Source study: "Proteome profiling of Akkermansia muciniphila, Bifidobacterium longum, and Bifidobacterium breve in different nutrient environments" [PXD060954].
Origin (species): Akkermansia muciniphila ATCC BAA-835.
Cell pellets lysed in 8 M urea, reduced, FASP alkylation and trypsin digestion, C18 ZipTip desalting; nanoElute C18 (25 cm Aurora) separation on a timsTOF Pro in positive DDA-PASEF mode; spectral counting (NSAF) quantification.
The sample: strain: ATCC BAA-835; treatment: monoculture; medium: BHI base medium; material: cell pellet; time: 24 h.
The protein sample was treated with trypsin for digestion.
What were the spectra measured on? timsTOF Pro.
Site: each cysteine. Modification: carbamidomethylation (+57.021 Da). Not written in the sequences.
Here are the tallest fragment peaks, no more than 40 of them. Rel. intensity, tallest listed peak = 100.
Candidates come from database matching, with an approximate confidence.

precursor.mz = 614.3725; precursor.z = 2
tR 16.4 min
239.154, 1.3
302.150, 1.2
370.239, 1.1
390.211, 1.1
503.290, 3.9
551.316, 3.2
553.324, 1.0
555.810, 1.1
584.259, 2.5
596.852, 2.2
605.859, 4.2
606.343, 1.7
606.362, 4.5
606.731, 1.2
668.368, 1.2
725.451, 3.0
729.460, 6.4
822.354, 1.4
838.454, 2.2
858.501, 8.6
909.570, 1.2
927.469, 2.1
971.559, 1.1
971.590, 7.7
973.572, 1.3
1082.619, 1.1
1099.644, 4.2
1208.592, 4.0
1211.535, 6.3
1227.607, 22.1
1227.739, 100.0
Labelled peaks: [(1227.739, "precursor"), (858.501, "y8"), (971.590, "y9"), (729.460, "y7"), (606.362, "precursor-NH3++ isotope"), (1099.644, "y10"), (605.859, "precursor-NH3++"), (503.290, "y5"), (725.451, "b6"), (239.154, "b2-H2O"), (909.570, "b8"), (302.150, "y3-NH3"), (390.211, "y4"), (370.239, "b3"), (1082.619, "y10-NH3")]
Peptide: KQLELLLAGSR
Chance of being right: 99%
Molecular formula: C54H98N16O16
Calculated monoisotopic mass: 1226.7347 Da
Intensity explained: 73%
Bond coverage: 7 of 10
Protein match: Secretion protein HlyD family protein (Amuc_1382, B2UKT3)
Protein positions: 166-176
Neutral mass: 1226.730 Da